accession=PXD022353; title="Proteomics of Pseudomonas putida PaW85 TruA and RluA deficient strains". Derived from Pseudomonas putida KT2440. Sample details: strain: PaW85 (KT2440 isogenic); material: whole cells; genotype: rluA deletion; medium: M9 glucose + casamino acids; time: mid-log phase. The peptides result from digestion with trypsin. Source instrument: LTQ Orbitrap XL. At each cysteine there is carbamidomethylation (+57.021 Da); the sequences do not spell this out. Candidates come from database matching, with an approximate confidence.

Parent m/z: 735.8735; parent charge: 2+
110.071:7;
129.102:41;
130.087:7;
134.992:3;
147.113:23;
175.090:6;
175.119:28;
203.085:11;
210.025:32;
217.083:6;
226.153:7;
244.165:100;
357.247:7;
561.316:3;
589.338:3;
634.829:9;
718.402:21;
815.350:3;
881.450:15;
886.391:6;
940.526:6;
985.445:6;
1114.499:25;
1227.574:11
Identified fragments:
110.071,imm(H)
129.102,y1-H2O
130.087,y1-NH3
147.113,y1
175.090,a2
203.085,b2
226.153,y2-H2O
244.165,y2
357.247,y3
634.829,y11²⁺
815.350,b7
886.391,b8
940.526,y8
985.445,b9
1114.499,b10
1227.574,b11
Peptide call: AMAQEHFAVELPK
Reliability: confident, 99%
Alternative assignments: none
PTMs: none
Intensity explained: 71%
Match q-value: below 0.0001
Protein match: Glutamate synthase [NADPH] large chain (gltB, Q88CV4)
Location: 71-83
Taxon: Pseudomonas putida